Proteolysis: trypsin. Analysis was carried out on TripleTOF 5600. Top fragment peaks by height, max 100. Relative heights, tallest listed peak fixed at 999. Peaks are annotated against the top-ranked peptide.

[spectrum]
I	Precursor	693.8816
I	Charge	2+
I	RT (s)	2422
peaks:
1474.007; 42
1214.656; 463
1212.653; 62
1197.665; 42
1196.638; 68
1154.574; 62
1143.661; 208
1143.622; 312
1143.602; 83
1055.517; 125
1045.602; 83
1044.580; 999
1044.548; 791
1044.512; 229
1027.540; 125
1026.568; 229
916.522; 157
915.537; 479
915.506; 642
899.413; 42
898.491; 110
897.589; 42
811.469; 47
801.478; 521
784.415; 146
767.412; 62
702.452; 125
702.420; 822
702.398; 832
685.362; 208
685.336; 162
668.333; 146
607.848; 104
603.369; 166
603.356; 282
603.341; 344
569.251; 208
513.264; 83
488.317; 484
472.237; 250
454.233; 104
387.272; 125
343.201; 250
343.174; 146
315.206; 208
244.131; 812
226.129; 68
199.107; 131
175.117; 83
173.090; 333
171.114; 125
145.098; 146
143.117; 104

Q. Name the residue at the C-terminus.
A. R = arginine.

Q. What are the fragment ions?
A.
175.117	y1 +R
387.272	y3 +IV
488.317	y4 +T
603.341	y5 +D
702.420	y6 +V
801.478	y7 +V
915.537	y8 +N
1044.580	y9 +E
1143.622	y10 +V
1214.656	y11 +A
607.848	y11^2
173.090	b2 +TA
244.131	b3 +A
343.201	b4 +V
472.237	b5 +E
685.362	b7 +NV
784.415	b8 +V
1212.653	b12
898.491	y8-17
1026.568	y9-18
1027.540	y9-17
1197.665	y11-17
454.233	b5-18
569.251	b6-17
668.333	b7-17
145.098	a2
143.117	internal AV-28
171.114	internal AV

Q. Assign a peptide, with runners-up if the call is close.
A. TAAVENVVDTIVR, 0.99

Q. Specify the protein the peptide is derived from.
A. DNA-binding protein HupB (hup, Q9ZHC5, Mycolicibacterium smegmatis), residues 22 to 34; number of other genes with the same peptide: 1.